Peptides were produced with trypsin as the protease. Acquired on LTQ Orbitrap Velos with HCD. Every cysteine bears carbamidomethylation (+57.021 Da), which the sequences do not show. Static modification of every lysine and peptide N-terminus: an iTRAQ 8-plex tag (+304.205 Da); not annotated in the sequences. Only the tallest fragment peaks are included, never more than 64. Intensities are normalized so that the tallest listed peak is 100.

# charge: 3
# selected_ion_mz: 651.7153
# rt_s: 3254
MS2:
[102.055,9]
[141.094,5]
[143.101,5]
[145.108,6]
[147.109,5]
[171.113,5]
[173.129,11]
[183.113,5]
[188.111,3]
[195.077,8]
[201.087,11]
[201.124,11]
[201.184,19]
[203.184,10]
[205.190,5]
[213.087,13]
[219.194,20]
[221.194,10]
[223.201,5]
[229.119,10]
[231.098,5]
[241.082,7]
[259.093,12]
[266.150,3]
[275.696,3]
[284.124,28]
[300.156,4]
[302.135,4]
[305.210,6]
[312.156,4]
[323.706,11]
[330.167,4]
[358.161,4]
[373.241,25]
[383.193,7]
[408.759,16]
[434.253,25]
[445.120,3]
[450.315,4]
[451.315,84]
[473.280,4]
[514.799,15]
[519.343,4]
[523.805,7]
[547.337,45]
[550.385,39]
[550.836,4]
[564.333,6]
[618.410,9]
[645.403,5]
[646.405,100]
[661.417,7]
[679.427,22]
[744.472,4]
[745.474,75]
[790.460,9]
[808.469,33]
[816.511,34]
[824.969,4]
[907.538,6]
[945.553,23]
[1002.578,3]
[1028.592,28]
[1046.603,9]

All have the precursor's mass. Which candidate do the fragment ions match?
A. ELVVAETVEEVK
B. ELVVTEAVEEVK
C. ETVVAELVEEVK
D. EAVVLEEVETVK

Select A (ELVVAETVEEVK).

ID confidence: firm
Marked peaks: 102.055 -> imm(E) | 171.113 -> int VA | 173.129 -> int TV-CO | 183.113 -> int TV-H2O | 201.087 -> int AE | 201.124 -> int TV | 213.087 -> int ET-H2O | 229.119 -> int VE | 231.098 -> int ET | 241.082 -> int EE-H2O | 259.093 -> int EE | 275.696 -> y2²⁺ | 284.124 -> int AET-H2O | 300.156 -> int VAE | 302.135 -> int AET | 305.210 -> tag ion | 312.156 -> int ETV-H2O | 330.167 -> int ETV | 358.161 -> int VEE | 434.253 -> b1 | 451.315 -> y1 | 519.343 -> a2 | 547.337 -> b2 | 550.385 -> y2 | 618.410 -> a3 | 646.405 -> b3 | 661.417 -> y3-H2O | 679.427 -> y3 | 745.474 -> b4 | 790.460 -> y4-H2O | 808.469 -> y4 | 816.511 -> b5 | 907.538 -> y5 | 945.553 -> b6 | 1028.592 -> b7-H2O | 1046.603 -> b7